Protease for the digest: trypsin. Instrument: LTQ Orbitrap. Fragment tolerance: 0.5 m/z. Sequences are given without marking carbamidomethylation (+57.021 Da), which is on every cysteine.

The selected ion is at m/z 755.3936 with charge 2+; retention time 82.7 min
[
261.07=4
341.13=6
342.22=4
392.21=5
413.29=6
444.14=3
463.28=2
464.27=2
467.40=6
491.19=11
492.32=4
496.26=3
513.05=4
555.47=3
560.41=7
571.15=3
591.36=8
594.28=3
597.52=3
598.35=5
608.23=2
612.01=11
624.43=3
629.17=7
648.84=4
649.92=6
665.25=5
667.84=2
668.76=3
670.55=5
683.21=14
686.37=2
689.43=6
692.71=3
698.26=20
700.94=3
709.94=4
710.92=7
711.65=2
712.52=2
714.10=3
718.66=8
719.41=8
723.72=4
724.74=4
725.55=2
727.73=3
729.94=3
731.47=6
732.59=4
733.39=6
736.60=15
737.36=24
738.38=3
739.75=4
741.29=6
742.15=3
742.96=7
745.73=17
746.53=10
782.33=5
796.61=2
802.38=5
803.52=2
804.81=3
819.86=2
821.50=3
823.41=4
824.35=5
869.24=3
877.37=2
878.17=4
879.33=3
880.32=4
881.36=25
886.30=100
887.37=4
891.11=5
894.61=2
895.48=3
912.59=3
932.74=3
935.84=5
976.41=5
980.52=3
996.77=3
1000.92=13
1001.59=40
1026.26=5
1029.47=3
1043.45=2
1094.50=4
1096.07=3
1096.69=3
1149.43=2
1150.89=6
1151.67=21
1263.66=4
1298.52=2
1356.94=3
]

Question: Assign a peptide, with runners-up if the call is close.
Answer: NPFGNVGLLMGEAGK[+6.0201] (0.99)

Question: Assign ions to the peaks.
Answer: 881.36 y9 | 1151.67 y12 | 698.26 y14(2+) | 612.01 b6-NH3 | 491.19 y10(2+) | 629.17 b6 | 341.13 b3-H2O | 782.33 b8-NH3 | 824.35 y8 | 1094.50 y11 | 513.05 b5-NH3 | 980.52 y10 | 686.37 b7 | 1298.52 y13 | 1043.45 b10